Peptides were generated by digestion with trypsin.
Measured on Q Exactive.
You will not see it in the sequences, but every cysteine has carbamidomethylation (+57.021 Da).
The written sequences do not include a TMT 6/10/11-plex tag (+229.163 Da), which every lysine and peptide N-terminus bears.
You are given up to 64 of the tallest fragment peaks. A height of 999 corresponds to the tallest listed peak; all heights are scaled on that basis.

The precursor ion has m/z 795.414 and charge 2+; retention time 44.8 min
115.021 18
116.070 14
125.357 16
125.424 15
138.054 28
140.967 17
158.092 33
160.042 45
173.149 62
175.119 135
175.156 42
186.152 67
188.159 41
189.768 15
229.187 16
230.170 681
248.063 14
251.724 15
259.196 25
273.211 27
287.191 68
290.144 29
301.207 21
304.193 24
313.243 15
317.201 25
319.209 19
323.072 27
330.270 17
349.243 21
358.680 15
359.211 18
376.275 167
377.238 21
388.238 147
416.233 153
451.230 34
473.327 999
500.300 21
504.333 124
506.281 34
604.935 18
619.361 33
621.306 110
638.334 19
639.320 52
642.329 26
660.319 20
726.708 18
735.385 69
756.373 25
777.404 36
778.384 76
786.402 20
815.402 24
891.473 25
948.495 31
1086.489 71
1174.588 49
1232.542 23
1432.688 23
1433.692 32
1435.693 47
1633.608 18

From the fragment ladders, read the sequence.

The precursor at m/z 795.414, charge 2+, has a neutral mass of 1588.813 Da.

y ladder, read from the C-terminal end, beginning with water plus a proton (19.018):
y1 376.275: +357.257 = K(+229.16)
y2 504.333: +128.058 = Q
y3 619.361: +115.028 = D
y? 891.473: +272.112 = a gap, not read here
y? 948.495: +57.022 = G
y? 1174.588: +226.093 = a mass that would fit E + P
From the last y ion to the whole peptide (MH+): 415.23 = a mass that would fit W, or A + D, or E + G, after taking off the terminal +229.16

b series, read from the N-terminus, starting from a proton (1.007):
b1 287.191: +286.184 = G with the terminal +229.16
b2 416.233: +129.042 = E
b4 642.329: +226.096 = a mass that would fit E + P
b? 756.373: +114.044 = a gap consistent with N, or G + G
b? 1086.489: +330.116 = a gap, not read here
From the last b ion to the whole peptide (MH+, less water): 485.32 = a mass that would fit K(+229.16) + Q

From b 756.373, y 891.473 and the neutral mass: 57.02 = G
From b 756.373, y 619.361 and the neutral mass: 215.09 = a mass that would fit N + T, or Q + S

The steps fix GE{226.096}GG{215.09}DQK, where a mass stands for residues that they leave open.

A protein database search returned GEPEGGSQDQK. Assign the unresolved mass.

The gap of 226.096 is PE, calculated 226.095.
The gap of 215.09 is SQ, calculated 215.091.
The peptide's calculated mass is 1588.810 Da.

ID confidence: 99%
Interpreted peaks:
230.17 tag ion
376.28 y1
416.23 b2
388.24 a2
504.33 y2
1086.49 b9
287.19 b1
1174.59 y9
619.36 y3
948.50 y7
642.33 b4
891.47 y6
259.20 a1
756.37 b6
786.40 parent-H2O^2+